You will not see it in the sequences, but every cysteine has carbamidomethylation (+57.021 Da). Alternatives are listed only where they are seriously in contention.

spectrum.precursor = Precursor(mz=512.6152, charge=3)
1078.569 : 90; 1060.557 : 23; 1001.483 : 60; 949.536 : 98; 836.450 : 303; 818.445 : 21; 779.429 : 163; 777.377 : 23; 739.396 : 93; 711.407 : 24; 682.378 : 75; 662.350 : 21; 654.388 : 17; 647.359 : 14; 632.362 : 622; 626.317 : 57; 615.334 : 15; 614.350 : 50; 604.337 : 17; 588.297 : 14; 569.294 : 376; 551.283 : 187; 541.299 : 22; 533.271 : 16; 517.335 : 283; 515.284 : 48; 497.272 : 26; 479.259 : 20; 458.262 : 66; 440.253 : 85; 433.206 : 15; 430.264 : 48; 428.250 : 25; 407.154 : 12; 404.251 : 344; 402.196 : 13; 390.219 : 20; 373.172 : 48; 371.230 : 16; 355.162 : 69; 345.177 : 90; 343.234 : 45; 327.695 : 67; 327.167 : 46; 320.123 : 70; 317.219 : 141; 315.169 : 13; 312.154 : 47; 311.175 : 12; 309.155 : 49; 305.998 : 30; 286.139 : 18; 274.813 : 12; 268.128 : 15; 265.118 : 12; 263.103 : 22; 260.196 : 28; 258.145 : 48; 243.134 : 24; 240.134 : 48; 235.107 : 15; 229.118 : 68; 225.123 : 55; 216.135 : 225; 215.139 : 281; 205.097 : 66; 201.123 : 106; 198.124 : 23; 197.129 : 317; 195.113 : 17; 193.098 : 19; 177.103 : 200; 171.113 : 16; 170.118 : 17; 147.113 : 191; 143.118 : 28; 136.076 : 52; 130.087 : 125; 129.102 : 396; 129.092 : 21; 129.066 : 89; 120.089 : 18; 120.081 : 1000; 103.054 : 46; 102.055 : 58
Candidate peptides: {"EISKEIGFDLSGIK": "99%"}
Molecular formula: C69H114N16O23
Calculated mass: 1534.8243 Da
Error: -0.3 ppm
Intensity explained: 81%
Cleavages seen: 11 of 13
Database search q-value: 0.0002
Protein: Phosphate butyryltransferase (Phosphotransbutyrylase) (ptb1, Q189Q9)
Protein positions: 56-69
Precursor neutral mass: 1534.824 Da
Ion assignments:
102.055	a1
120.081	imm(F)
129.102	y1-H2O
130.087	y1-NH3
143.118	internal IG-CO
147.113	y1
171.113	internal IG
177.103	internal GF-CO
198.124	internal SK-H2O
201.123	internal IS
205.097	internal GF
215.139	a2
216.135	internal SK
225.123	b2-H2O
229.118	internal DL
235.107	internal FD-CO
240.134	internal KE-H2O
243.134	b2
258.145	internal KE
260.196	y2
263.103	internal FD
312.154	b3-H2O
317.219	y3
320.123	internal GFD
327.167	internal SKE-H2O
345.177	internal SKE
371.230	internal KEI
373.172	internal DLSG
390.219	y7(2+)
404.251	y4
428.250	internal KEIG
430.264	a4
433.206	internal IGFD
440.253	b4-H2O
458.262	b4
517.335	y5
569.294	b5-H2O
614.350	y6-H2O
615.334	y6-NH3
632.362	y6
647.359	y12(2+)
682.378	b6-H2O
739.396	b7-H2O
779.429	y7
818.445	y8-H2O
836.450	y8
949.536	y9
1060.557	y10-H2O
1078.569	y10

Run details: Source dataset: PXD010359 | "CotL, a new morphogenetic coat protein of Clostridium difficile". The specimen is from Clostridioides difficile 630. The study characterises CotL, a spore coat protein of Clostridioides difficile needed for assembly of the spore coat and exosporium. Shotgun proteomics of purified spores was used to identify spore proteins. Only one run, from strain 630 spores, is deposited here. Sample conditions: strain: 630; material: spores; extract: total spore proteins, urea 8 M. The proteins had been digested by trypsin. Setup: Q Exactive HF, HCD.